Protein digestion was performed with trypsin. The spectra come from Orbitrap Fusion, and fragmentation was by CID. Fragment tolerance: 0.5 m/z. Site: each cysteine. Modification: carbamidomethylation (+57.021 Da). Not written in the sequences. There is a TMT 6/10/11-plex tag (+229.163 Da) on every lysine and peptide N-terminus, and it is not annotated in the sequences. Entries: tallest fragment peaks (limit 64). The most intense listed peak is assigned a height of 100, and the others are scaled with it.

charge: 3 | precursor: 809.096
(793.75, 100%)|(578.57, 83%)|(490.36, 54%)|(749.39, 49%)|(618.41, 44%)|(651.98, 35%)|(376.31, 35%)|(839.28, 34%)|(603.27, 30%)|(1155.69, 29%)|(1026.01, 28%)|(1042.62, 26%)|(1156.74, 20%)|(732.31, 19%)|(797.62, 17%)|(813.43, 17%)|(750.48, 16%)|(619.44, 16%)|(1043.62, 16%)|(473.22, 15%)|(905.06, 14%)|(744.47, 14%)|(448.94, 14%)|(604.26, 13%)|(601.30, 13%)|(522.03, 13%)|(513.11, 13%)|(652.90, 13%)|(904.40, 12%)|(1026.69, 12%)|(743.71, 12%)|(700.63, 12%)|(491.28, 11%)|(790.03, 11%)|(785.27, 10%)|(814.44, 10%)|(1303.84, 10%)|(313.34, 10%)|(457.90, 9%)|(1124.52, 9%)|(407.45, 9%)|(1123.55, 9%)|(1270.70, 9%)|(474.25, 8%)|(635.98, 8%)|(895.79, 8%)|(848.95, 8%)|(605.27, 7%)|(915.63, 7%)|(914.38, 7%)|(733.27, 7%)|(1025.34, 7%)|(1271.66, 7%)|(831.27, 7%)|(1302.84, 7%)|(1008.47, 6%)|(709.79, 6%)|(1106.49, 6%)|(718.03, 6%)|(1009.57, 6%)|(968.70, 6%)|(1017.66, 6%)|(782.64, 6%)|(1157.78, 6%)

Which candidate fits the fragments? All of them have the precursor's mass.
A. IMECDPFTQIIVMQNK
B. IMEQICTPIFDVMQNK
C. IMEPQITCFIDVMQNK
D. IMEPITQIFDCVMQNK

D

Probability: 99%
Annotated peaks: b8 2+ 578.57, y2 490.36, y4 749.39, y3 618.41, b9 2+ 651.98, y1 376.31, b12 2+ 839.28, b3 603.27, b8 1155.69, b7 1042.62, b8 isotope 1156.74, b5 813.43, y4 isotope 750.48, y3 isotope 619.44, b7 isotope 1043.62, b3 isotope 604.26, y3-NH3 601.30, b7 2+ 522.03, b13 2+ 904.40, b10-H2O 2+ 700.63, y2 isotope 491.28, b5 isotope 814.44, b6 2+ 457.90, b5 2+ 407.45, y7 1123.55, y8 1270.70, y8 2+ 635.98, y8 isotope 1271.66, b9 1302.84, y6 1008.47, y7-NH3 1106.49, b14 2+ 968.70